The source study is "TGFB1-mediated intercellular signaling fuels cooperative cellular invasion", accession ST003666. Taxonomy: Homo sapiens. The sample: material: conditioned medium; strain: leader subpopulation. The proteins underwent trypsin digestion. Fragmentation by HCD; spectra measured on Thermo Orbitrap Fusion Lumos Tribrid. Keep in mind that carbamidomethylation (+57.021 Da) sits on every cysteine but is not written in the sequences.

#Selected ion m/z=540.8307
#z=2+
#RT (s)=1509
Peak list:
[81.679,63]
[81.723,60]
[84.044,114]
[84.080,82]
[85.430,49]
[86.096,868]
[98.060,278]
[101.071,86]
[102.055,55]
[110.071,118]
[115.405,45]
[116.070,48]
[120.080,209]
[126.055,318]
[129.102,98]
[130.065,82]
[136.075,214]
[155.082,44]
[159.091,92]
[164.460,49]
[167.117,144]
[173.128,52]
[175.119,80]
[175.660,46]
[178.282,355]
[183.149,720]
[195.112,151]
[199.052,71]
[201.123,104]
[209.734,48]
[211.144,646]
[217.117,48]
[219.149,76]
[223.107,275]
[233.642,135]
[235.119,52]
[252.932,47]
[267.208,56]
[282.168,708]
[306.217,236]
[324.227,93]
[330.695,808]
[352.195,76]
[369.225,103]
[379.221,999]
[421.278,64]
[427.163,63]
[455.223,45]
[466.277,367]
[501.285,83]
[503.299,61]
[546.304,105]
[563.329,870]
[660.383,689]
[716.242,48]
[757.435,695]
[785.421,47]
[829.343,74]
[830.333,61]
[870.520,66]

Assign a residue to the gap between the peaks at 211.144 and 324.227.
The difference is 113.083, which corresponds to leucine or isoleucine (L/I), residue mass 113.084.

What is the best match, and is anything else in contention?
LPLPPPPPPR
Assignment confidence: secure, 99%

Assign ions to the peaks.
379.221: y7^2, 563.329: y5, 86.096: immonium L/I, 330.695: y6^2, 183.149: a2, 282.168: y5^2, 757.435: y7, 660.383: y6, 211.144: b2, 466.277: y4, 306.217: b3-H2O, 195.112: PP internal, 167.117: PP-CO internal, 546.304: y5-NH3, 369.225: y3, 324.227: b3, 175.119: y1, 352.195: y3-NH3, 870.520: y8, 421.278: b4